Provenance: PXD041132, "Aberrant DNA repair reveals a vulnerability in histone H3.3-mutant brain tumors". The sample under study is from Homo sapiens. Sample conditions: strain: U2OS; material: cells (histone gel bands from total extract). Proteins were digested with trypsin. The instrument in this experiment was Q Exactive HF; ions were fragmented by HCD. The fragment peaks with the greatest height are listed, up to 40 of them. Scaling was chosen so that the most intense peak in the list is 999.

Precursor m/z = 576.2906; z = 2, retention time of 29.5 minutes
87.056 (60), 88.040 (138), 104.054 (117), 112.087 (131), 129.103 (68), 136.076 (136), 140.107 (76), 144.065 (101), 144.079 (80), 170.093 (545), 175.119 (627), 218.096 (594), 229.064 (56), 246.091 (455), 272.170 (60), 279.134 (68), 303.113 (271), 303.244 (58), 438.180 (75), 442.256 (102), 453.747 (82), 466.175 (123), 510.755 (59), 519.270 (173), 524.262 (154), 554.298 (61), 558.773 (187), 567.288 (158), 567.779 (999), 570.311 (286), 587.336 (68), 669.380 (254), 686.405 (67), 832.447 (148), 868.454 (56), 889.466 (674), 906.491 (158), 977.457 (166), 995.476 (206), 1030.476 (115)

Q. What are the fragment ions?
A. [(87.06, "a_1"), (104.05, "Imm-M"), (112.09, "Imm-R-NH3"), (136.08, "Imm-Y"), (175.12, "y_1"), (218.10, "a_2"), (229.06, "b_2-NH3"), (246.09, "b_2"), (303.11, "b_3"), (438.18, "a_4"), (442.26, "y_3-NH3"), (453.75, "y_7++"), (466.18, "b_4"), (510.76, "y_8-NH3++"), (519.27, "y_8++"), (567.29, "precursor-H2O++"), (567.78, "precursor-NH3++"), (570.31, "y_4-NH3"), (587.34, "y_4"), (669.38, "y_5-NH3"), (686.41, "y_5"), (832.45, "y_6-NH3"), (889.47, "y_7-NH3"), (906.49, "y_7"), (977.46, "b_8")]

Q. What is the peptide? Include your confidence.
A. NMGYVQQRR, confident, 99%

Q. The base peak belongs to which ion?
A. It is precursor-NH3++ at m/z 567.779: the whole peptide after loss of ammonia.

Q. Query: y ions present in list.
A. y1, y4, y5, y7 and y8.